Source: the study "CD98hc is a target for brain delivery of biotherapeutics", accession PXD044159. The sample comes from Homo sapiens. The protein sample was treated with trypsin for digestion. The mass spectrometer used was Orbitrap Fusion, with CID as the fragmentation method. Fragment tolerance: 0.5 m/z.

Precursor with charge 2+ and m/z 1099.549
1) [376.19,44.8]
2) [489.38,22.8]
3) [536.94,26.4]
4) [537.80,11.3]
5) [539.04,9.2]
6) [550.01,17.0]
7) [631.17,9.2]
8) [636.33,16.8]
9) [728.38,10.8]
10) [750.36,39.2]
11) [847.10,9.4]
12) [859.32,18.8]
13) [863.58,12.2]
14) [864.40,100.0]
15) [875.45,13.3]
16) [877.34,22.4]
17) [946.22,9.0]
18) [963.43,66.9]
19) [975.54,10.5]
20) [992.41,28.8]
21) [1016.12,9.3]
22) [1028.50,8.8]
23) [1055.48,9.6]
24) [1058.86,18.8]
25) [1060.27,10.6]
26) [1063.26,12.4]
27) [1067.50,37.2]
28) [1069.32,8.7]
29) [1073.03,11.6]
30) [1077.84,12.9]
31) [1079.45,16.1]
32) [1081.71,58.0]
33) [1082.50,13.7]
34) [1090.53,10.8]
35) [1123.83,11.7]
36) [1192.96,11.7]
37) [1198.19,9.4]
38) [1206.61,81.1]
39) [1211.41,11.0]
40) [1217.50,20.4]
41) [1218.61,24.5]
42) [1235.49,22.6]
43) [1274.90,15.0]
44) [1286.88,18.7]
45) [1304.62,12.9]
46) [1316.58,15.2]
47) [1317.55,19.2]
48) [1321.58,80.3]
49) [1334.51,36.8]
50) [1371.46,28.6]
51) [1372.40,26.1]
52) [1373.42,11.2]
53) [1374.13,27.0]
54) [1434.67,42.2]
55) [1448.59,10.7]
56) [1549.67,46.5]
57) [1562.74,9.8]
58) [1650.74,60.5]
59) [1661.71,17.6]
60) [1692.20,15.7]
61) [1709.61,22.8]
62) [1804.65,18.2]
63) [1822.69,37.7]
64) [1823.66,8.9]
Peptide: TFAEVTDLDNEVNNM[Oxidation]LK[TMT6plex], probability 99%
Calculated monoisotopic mass: 2197.0776 Da; Explained intensity: 62%; Cleavages seen: 13 of 16; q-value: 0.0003; Source protein: Laminin subunit gamma-1 (LAMC1, P11047); Residues: 1450-1466
Interpreted peaks: 864.40: y5; 1206.61: y8; 1321.58: y9; 963.43: y6; 1650.74: y12; 1549.67: y11; 376.19: y1; 1434.67: y10; 750.36: y4; 1822.69: b16; 1334.51: b12; 992.41: b9; 489.38: y2; 1709.61: b15; 1235.49: b11; 877.34: b8; 1217.50: b11-H2O; 1317.55: b12-NH3; 859.32: b8-H2O; 1804.65: b16-H2O; 636.33: y3; 1316.58: b12-H2O; 875.45: y13^2; 1090.53: precursor-H2O^2; 1448.59: b13; 975.54: y15^2; 1562.74: b14; 631.17: b6-H2O; 1823.66: b16 M+1